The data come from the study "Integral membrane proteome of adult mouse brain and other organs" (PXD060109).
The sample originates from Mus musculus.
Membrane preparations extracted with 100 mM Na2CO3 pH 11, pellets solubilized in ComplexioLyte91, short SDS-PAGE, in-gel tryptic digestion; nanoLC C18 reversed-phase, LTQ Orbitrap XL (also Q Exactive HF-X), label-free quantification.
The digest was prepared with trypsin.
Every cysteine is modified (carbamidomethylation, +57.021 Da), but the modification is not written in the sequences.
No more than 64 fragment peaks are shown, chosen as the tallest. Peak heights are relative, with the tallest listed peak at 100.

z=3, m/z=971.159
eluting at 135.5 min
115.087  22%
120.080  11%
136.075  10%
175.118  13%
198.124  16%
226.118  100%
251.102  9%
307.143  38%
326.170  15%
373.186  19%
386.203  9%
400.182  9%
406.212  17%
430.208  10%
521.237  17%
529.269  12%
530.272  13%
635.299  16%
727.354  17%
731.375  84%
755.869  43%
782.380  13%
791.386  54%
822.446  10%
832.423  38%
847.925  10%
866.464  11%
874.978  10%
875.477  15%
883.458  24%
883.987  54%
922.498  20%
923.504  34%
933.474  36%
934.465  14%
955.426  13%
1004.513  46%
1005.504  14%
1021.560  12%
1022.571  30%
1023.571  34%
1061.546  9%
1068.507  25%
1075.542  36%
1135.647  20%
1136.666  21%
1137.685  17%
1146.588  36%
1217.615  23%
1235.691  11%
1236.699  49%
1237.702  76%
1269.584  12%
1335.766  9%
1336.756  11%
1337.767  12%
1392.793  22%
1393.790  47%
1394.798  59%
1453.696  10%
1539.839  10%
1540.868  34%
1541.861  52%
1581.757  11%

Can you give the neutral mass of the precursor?
2910.455 Da, where the mass equals 3 times (m/z − 1.00728).

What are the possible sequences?
DYNPQSHIISGGLAGALAAAATTPLDVCK
Posterior probability: 0.99

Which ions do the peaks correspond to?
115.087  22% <unassigned>
120.080  11% <unassigned>
136.075  10% <Imm-Y>
175.118  13% <unassigned>
198.124  16% <int PQ-CO>
226.118  100% <int PQ>
251.102  9% <a2>
307.143  38% <y2>
326.170  15% <int PLD>
373.186  19% <unassigned>
386.203  9% <unassigned>
400.182  9% <unassigned>
406.212  17% <y3>
430.208  10% <unassigned>
521.237  17% <y4>
529.269  12% <y10-H2O^2>
530.272  13% <unassigned>
635.299  16% <b12^2>
727.354  17% <b14^2>
731.375  84% <y6>
755.869  43% <b15^2>
782.380  13% <b16-H2O^2>
791.386  54% <b16^2>
822.446  10% <unassigned>
832.423  38% <y7>
847.925  10% <b17^2>
866.464  11% <unassigned>
874.978  10% <unassigned>
875.477  15% <unassigned>
883.458  24% <b18^2>
883.987  54% <unassigned>
922.498  20% <unassigned>
923.504  34% <unassigned>
933.474  36% <y8>
934.465  14% <unassigned>
955.426  13% <b8>
1004.513  46% <y9>
1005.504  14% <unassigned>
1021.560  12% <unassigned>
1022.571  30% <unassigned>
1023.571  34% <unassigned>
1061.546  9% <unassigned>
1068.507  25% <b9>
1075.542  36% <y10>
1135.647  20% <unassigned>
1136.666  21% <unassigned>
1137.685  17% <unassigned>
1146.588  36% <y11>
1217.615  23% <y12>
1235.691  11% <unassigned>
1236.699  49% <unassigned>
1237.702  76% <unassigned>
1269.584  12% <b12>
1335.766  9% <unassigned>
1336.756  11% <unassigned>
1337.767  12% <unassigned>
1392.793  22% <unassigned>
1393.790  47% <unassigned>
1394.798  59% <unassigned>
1453.696  10% <b14>
1539.839  10% <unassigned>
1540.868  34% <unassigned>
1541.861  52% <unassigned>
1581.757  11% <b16>

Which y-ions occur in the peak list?
y2, y3, y4, y6, y7, y8, y9, y10, y11 and y12.